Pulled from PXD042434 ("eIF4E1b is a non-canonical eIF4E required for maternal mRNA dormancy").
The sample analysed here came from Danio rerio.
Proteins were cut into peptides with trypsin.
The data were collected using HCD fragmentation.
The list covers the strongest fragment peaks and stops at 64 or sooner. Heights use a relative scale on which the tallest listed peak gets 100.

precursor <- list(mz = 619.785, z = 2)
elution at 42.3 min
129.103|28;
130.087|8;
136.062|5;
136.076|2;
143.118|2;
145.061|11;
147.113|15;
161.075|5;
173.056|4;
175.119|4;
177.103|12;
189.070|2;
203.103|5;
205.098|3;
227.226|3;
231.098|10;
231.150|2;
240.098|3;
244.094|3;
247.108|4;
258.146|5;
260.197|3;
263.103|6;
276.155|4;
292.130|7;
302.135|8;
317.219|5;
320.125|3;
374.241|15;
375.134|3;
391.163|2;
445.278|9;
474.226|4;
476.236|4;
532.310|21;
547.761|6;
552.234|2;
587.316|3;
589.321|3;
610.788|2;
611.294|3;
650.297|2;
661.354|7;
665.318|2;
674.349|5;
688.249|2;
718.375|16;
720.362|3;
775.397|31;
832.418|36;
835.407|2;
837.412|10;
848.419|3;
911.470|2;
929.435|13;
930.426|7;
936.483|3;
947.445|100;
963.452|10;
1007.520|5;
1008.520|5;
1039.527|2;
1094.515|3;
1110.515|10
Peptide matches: {"SGFN[+0.9840]GGGESAGGLK": 0.99}
Modifications: deamidation on N4 | Molecular formula: C51H79N15O21 | Bond coverage: 12 of 13 | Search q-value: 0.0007 | Source protein: Protein angel homolog 1 (angel1, A0A8M9Q6S3) | Protein positions: 612-625
Peaks accounted for: {"947.445": "y11", "832.418": "y10", "775.397": "y9", "129.103": "y1-H2O", "532.310": "y6", "718.375": "y8", "147.113": "y1", "374.241": "y4", "929.435": "y11-H2O", "177.103": "internal-GF-CO", "145.061": "b2", "445.278": "y5", "130.087": "y1-NH3", "292.130": "b3", "661.354": "y7", "930.426": "y11-NH3", "547.761": "y12(2+)", "263.103": "internal-FN[+0.9840]", "317.219": "y3", "474.226": "y11(2+)", "173.056": "internal-N[+0.9840]G", "320.125": "internal-GFN[+0.9840]", "1094.515": "y12", "611.294": "parent-H2O(2+) iso1", "244.094": "internal-GGE", "205.098": "internal-GF", "260.197": "y2", "610.788": "parent-H2O(2+)"}